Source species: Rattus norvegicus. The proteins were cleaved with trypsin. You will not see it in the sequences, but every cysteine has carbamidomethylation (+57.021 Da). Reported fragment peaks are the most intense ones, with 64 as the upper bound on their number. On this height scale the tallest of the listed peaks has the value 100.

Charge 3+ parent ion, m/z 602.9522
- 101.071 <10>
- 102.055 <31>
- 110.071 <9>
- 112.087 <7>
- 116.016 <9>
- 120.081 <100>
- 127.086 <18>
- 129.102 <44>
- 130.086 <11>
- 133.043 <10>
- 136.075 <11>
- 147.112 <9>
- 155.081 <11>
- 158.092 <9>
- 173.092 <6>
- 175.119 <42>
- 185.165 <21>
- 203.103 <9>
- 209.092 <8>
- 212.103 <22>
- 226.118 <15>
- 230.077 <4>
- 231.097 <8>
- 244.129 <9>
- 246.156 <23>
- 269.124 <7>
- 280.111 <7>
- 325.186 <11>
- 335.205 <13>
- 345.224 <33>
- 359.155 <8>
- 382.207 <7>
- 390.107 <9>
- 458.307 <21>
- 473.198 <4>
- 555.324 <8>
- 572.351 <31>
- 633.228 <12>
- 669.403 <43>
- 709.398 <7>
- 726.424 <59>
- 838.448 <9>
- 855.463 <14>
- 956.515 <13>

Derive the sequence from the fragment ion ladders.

Charge 3+ and m/z 602.9522 put the neutral mass of the precursor at 1805.835 Da.

y series, read from the C-terminus, starting from water plus a proton (19.018):
y1 175.119: +156.101 = R
y2 246.156: +71.037 = A
y3 345.224: +99.068 = V
y4 458.307: +113.083 = L/I
y5 572.351: +114.044 = N
y6 669.403: +97.052 = P
y7 726.424: +57.021 = G
y8 855.463: +129.039 = E
y9 956.515: +101.052 = T
Subtract the last y ion from the whole peptide (MH+): 850.33 = an unread stretch

b series read N-terminus first; origin at a proton (1.007):
b2 244.129: +243.122 = perhaps D + K, or R + S (order unknown)
b3 359.155: +115.026 = D
b4 473.198: +114.043 = N
b5 633.228: +160.030 = C(+57.02)

The complement of y 956.515 lies 218.11 from b 633.228: perhaps A + F (order unknown)

Reading, N- to C-terminus: <243.122>DNC<218.11>TEGPNLVAR (unresolved stretches are given as masses). Each L may be isoleucine.

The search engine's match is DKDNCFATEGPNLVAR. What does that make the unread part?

The gap of 243.122 is DK, calculated 243.122.
The gap of 218.11 is FA, calculated 218.106.
Whole peptide: calculated 1805.837 Da, measured 1805.835.

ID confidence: secure, 98%
Marked peaks: 102.055 immonium E, 112.087 immonium R-NH3, 120.081 immonium F, 127.086 int(GP-CO), 133.043 immonium C(cam), 155.081 int(GP), 158.092 y(1)-NH3, 173.092 int(AT), 175.119 y(1), 203.103 int(TE-CO), 212.103 int(PN), 226.118 b(2)-H2O, 230.077 int(DN), 231.097 int(TE), 244.129 b(2), 246.156 y(2), 269.124 int(GPN), 325.186 int(PNL), 335.205 y(6)^2+, 345.224 y(3), 359.155 b(3), 382.207 int(GPNL), 390.107 int(DNC), 458.307 y(4), 473.198 b(4), 555.324 y(5)-NH3, 572.351 y(5), 633.228 b(5), 669.403 y(6), 709.398 y(7)-NH3, 726.424 y(7), 838.448 y(8)-NH3, 855.463 y(8), 956.515 y(9)